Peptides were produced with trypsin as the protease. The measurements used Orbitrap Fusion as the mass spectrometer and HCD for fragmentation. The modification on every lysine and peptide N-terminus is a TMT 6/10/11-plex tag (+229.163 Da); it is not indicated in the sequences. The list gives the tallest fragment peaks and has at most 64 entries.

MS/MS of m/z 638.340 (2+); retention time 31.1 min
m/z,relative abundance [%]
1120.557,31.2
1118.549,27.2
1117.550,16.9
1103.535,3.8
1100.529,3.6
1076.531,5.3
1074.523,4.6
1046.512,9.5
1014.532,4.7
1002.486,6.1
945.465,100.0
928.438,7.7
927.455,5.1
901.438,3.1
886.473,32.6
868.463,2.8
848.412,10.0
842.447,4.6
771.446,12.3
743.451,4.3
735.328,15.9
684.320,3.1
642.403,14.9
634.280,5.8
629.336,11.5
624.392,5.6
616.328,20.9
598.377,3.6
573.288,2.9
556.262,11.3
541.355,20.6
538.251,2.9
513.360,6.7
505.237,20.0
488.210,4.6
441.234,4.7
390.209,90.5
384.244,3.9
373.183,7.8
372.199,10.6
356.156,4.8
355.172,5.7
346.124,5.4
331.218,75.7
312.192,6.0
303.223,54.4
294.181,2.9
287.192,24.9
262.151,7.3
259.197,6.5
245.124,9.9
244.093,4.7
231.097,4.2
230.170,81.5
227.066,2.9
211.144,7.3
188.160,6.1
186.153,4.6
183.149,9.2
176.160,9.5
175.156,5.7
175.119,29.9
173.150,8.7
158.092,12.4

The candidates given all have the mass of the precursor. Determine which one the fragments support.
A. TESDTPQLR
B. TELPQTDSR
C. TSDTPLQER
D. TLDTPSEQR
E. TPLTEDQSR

E, namely TPLTEDQSR. Count the b and y ions that match: 3 for A, 5 for B, 4 for C, 3 for D and 14 for E.

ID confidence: 99%
Ion assignments: 945.47 y8; 390.21 y3; 230.17 whole tag; 331.22 b1; 303.22 a1; 886.47 b6; 175.12 y1; 541.36 b3; 505.24 y4; 735.33 y6; 642.40 b4; 158.09 y1-17; 771.45 b5; 629.34 precursor-18(2+); 556.26 PLTED internal; 372.20 y3-18; 848.41 y7; 245.12 y2-17; 183.15 PL-28 internal; 373.18 y3-17; 928.44 y8-17; 211.14 PL internal; 262.15 y2; 513.36 a3; 312.19 PLT internal; 634.28 y5; 624.39 b4-18; 346.12 TED internal; 927.46 y8-18; 441.23 PLTE internal; 244.09 DQ internal; 1014.53 b7; 488.21 y4-17; 743.45 a5; 231.10 TE internal; 684.32 PLTEDQ internal; 294.18 PLT-18 internal; 868.46 b6-18